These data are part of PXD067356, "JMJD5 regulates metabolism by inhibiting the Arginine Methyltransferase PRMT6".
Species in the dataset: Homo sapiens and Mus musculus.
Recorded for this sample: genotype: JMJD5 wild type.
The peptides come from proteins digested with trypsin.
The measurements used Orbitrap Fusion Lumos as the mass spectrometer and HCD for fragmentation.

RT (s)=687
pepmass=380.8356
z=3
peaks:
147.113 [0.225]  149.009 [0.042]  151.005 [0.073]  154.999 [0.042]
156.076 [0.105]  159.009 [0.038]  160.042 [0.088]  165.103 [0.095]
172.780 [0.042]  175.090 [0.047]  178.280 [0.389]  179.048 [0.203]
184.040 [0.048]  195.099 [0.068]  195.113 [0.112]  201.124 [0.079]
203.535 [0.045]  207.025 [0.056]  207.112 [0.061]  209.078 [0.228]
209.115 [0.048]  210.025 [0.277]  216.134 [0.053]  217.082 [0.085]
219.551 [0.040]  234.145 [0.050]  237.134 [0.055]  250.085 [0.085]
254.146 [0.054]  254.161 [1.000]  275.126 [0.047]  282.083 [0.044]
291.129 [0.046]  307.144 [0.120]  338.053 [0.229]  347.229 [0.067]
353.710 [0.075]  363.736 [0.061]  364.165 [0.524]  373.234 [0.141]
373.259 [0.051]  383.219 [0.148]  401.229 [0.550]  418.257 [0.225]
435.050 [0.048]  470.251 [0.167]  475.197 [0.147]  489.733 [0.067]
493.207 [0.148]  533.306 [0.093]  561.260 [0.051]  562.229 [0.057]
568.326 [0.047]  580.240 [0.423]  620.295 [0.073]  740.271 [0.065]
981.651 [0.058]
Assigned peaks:
m/z 254.161: b2
m/z 401.229: b3
m/z 364.165: y3
m/z 580.240: y5
m/z 147.113: y1
m/z 493.207: y4
m/z 383.219: b3-18
m/z 475.197: y4-18
m/z 373.234: a3
m/z 307.144: y2
m/z 217.082: int SE
m/z 740.271: y6
m/z 562.229: y5-18
m/z 237.134: b2-17
m/z 561.260: b4
Leading candidate: RPFC[+57.0215]SEGC[+57.0215]K (secure)
Molecular formula: C46H73N15O15S2
Precursor mass error: -0.2 ppm
Explained intensity: 49%
Bond coverage: 7 of 8
Measured neutral mass: 1139.485 Da